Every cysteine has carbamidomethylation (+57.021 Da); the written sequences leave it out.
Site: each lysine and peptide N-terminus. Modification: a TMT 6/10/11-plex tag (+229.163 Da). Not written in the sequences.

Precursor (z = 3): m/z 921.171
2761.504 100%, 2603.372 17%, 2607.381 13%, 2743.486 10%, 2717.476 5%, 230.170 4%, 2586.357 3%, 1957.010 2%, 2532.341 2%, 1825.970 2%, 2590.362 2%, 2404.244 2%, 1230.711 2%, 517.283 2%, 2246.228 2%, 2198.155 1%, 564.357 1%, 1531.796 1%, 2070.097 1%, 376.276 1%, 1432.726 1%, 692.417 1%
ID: no confident match
Precursor neutral mass: 2760.491 Da

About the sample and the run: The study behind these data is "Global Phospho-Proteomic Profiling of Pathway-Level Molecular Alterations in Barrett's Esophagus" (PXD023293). Sample organism: Homo sapiens. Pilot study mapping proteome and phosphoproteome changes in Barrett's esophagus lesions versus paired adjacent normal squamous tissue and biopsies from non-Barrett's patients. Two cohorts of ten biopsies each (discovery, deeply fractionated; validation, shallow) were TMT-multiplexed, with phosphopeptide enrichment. The sample: material: esophageal biopsy; multiplexed: Barrett's esophagus, paired adjacent normal and non-Barrett's control biopsies. Cleaved with trypsin. Spectra were acquired on Q Exactive HF-X. The peak lists were processed by MaxQuant, which moves fragments of known charge to their 1+ m/z.